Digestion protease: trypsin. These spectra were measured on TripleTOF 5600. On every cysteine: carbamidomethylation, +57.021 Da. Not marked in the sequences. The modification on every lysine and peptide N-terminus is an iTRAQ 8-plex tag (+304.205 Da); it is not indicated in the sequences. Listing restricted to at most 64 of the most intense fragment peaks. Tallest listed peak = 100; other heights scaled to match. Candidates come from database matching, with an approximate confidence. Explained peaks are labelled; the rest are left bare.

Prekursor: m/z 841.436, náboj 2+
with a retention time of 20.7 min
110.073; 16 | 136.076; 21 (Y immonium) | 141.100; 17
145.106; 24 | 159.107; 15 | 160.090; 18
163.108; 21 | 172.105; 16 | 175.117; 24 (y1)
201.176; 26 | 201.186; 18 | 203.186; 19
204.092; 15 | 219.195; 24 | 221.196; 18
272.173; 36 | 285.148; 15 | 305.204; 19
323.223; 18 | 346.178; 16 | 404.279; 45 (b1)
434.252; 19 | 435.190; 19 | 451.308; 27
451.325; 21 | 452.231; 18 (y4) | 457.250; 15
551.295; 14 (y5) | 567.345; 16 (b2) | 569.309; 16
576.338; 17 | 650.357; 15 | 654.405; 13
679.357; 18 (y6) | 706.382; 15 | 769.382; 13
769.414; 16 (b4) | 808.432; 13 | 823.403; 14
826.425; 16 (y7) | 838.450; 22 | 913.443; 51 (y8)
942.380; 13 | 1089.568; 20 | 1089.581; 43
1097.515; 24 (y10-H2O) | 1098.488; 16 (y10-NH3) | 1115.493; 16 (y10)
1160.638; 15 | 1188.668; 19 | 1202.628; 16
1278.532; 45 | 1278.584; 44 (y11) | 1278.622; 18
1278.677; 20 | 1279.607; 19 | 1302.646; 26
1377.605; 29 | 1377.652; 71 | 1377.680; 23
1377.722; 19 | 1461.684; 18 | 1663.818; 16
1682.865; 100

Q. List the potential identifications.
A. VYSDSFQVGGYR - near certain, 99%

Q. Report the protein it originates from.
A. Glycerol-3-phosphate acyltransferase RAM2 (Ahy_B09g098433, A0A444XR76), residues 65 to 76; number of other genes with the same peptide: 2.

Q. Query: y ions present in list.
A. y1, y4, y5, y6, y7, y8, y10 and y11.

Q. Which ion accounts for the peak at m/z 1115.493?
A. That's y10 at m/z 1115.493, in other words the last 10 residues (SDSFQVGGYR), charge 1+.

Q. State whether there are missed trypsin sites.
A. None present.